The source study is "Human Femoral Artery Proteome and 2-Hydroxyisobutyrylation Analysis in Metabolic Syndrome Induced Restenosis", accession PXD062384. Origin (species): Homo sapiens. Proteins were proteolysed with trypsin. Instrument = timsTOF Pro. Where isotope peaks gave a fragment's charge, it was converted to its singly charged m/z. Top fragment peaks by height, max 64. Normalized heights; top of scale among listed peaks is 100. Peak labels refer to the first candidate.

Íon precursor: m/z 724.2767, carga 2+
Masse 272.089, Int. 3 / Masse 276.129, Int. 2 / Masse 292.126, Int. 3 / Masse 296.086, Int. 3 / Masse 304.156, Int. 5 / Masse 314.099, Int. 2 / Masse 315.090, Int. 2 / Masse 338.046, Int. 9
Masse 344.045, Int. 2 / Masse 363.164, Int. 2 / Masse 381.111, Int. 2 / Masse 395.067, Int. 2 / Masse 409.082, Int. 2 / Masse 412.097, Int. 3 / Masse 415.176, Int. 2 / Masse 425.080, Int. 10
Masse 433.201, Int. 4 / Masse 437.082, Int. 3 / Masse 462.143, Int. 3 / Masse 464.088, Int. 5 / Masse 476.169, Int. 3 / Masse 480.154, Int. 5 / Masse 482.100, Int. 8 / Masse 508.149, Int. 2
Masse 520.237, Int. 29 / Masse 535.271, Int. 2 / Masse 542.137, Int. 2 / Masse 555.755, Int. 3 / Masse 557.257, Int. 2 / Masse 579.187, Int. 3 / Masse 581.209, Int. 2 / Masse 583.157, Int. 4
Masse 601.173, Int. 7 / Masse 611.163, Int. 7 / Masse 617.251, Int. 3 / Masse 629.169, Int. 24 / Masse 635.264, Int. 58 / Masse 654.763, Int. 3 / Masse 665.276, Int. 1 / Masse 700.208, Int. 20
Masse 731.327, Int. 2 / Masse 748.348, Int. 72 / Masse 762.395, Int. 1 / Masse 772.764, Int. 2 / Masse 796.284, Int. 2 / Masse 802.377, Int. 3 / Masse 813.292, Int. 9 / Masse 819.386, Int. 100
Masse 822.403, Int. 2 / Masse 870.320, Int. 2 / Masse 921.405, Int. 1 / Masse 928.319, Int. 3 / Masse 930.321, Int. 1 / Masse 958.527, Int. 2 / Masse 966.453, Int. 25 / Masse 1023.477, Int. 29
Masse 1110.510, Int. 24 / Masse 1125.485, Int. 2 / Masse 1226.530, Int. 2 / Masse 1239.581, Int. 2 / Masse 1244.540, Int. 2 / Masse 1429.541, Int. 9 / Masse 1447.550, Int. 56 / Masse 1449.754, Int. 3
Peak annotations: 338.046: b2, 363.164: internal-SGFA, 425.080: b3, 433.201: y3, 464.088: b4-H2O, 482.100: b4, 520.237: y4, 555.755: y10²⁺, 601.173: a5, 611.163: b5-H2O, 617.251: y5-H2O, 629.169: b5, 635.264: y5, 700.208: b6, 731.327: y6-NH3, 748.348: y6, 813.292: b7, 819.386: y7, 928.319: b8, 966.453: y8, 1023.477: y9, 1110.510: y10, 1447.550: p
Assignment: C(cys)DSGFALDSEER 0.85
Precursor mass error: -0.2 ppm; Cleavages seen: 8 of 11; Taxon: Homo sapiens; Neutral mass: 1446.539 Da